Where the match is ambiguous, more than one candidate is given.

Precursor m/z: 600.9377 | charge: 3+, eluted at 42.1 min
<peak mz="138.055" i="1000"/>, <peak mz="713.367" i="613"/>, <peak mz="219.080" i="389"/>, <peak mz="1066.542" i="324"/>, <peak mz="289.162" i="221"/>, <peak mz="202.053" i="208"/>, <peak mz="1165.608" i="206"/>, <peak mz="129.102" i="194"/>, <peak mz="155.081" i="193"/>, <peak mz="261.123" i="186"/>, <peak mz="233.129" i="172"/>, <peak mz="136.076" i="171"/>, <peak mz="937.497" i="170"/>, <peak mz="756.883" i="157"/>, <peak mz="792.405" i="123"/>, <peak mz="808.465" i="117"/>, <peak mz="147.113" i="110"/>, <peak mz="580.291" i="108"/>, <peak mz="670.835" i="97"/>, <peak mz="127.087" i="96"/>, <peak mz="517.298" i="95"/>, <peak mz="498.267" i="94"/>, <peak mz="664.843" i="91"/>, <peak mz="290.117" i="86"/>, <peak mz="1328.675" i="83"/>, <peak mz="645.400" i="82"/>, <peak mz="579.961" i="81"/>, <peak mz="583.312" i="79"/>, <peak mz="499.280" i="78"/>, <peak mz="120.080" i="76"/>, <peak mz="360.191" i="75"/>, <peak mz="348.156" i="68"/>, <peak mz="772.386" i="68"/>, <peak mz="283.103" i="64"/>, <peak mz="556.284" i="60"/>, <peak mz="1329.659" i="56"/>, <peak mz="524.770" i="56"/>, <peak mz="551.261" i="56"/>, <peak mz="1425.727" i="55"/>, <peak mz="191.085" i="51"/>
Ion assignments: 120.080: imm F, 283.103: b3-H2O+, 289.162: y2+, 551.261: y4+, 670.835: y11++
Top candidate: ENGC(cam)FEQSGKLFN(deam)NR
Conf.: tentative, 55%
Precursor neutral mass: 1799.791 Da

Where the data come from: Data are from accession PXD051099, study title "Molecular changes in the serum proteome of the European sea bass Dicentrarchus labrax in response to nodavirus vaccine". Sampled organism(s): Dicentrarchus labrax. Sample details: material: blood serum. Cleaved with trypsin. Acquired on Orbitrap Exploris 480.